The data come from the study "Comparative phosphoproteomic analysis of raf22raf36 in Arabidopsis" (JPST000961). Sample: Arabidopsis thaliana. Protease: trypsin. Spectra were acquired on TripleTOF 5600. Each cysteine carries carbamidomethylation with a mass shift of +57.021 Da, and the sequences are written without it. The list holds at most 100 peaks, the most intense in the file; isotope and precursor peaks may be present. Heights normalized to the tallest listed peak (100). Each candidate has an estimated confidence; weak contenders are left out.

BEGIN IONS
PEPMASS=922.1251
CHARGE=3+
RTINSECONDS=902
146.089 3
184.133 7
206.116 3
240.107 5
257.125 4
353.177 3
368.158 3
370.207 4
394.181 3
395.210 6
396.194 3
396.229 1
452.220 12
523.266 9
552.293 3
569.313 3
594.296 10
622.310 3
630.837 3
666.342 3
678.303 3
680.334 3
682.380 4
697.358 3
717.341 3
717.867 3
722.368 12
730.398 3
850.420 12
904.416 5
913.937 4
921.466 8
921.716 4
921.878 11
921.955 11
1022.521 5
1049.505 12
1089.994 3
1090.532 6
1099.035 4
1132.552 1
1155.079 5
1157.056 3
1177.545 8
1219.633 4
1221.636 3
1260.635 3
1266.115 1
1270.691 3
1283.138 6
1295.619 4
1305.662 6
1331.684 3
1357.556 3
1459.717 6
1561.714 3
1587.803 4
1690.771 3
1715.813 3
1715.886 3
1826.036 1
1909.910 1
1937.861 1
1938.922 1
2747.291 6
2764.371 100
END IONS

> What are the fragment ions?
  257.13 internal-AAGG
  370.21 internal-QQL
  394.18 internal-QHQ
  395.21 y3
  452.22 y4
  523.27 y5
  569.31 b5
  594.30 y6
  666.34 b11^2
  680.33 b6-17
  697.36 b6
  717.34 y13^2
  722.37 y7
  850.42 y8
  904.42 y9-17
  913.94 y16^2
  1049.51 y10
  1155.08 y20^2
  1157.06 b20^2
  1283.14 y22^2
  1295.62 b23^2
  1331.68 b11
  1459.72 b12
  1587.80 b13
  1715.89 b14
  1937.86 y17-17
  2764.37 parent

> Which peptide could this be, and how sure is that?
AQQQLQLQHQQQQQQAQQAAGGYR - firm, 99%